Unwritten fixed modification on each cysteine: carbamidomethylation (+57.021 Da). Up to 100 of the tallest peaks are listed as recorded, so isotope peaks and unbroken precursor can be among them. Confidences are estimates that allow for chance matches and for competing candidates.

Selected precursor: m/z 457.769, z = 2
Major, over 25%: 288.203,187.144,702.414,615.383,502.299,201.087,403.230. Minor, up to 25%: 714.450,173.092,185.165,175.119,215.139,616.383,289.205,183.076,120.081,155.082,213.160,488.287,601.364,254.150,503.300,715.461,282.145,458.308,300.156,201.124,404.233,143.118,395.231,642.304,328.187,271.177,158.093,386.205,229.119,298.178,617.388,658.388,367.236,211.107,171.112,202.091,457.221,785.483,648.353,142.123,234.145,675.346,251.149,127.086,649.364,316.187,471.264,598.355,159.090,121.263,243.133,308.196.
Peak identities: {"175.119": "y1", "288.203": "y2", "403.230": "y3", "502.299": "y4", "615.383": "y5", "308.196": "y5++", "714.450": "y6", "785.483": "y7", "201.087": "b2", "300.156": "b3", "158.093": "y1-NH3", "271.177": "y2-NH3", "386.205": "y3-NH3", "598.355": "y5-NH3", "183.076": "b2-H2O", "282.145": "b3-H2O", "395.231": "b4-H2O", "173.092": "a2", "143.118": "int(AV-CO)", "171.112": "int(AV)", "185.165": "int(VL-CO)", "201.124": "int(DI-CO)", "213.160": "int(VL)", "229.119": "int(DI)", "328.187": "int(LVD)", "202.091": "b2 13C", "289.205": "y2 13C", "404.233": "y3 13C", "503.300": "y4 13C", "616.383": "y5 13C", "617.388": "y5 13C2"}
Candidates:
  EAVLVDIR	99%
Mods: none
Calculated mass: 913.5233 Da
Protein: Thiosulfate sulfurtransferase GlpE (glpE, Q8X6Z5)
Position in protein: 20-27
Neutral mass: 913.523 Da
Order not fixed by the main ion series: none

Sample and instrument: The study covers Escherichia coli and Saccharomyces cerevisiae. Sample details: material: recombinant Trx-Pol32 RBM (aa 248-264) fusion protein expressed in E. coli; treatment: in vitro kinase reaction with TAP-tagged Cdc7. The digestion used trypsin. Measured on Orbitrap Exploris 480 (HCD).